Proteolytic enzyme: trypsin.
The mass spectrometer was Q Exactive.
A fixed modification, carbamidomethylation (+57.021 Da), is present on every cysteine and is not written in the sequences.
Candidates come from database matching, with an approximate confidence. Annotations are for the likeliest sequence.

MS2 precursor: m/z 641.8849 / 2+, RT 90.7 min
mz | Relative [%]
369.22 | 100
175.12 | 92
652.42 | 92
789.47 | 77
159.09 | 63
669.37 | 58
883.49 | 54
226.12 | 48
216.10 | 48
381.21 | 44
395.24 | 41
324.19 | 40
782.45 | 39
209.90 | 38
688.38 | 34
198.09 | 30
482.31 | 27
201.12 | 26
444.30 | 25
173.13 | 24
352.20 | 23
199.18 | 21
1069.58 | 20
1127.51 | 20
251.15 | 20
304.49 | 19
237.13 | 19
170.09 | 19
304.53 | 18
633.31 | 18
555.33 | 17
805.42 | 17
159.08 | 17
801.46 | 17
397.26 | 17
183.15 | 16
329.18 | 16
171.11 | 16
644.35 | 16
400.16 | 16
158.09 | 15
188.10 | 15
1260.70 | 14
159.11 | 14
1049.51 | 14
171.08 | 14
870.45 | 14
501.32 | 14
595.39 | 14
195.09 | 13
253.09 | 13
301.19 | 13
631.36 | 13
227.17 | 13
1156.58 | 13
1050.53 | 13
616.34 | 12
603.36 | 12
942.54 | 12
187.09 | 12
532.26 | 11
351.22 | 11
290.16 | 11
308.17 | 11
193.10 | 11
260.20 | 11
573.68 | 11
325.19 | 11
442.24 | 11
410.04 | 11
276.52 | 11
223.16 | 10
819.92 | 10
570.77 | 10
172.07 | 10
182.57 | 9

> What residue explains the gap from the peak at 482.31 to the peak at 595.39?
The spacing of 113.08 matches leucine or isoleucine (L/I), whose residue mass is 113.08.

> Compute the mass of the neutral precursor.
Using (m/z − 1.00728) × 2, the mass is 1281.755 Da.

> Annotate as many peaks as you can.
369.22 is y3, 175.12 is y1, 652.42 is y6, 789.47 is y7, 381.21 is b4, 395.24 is y7++, 324.19 is b3, 688.38 is b7, 482.31 is y4, 352.20 is y3-NH3, 801.46 is b8, 158.09 is y1-NH3, 595.39 is y5, 631.36 is b6, 603.36 is a6, 351.22 is y3-H2O, 308.17 is internal GIH, 193.10 is b2-H2O

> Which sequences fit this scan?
{"(pyro)-QVLGIHGLIPPR": "99%"}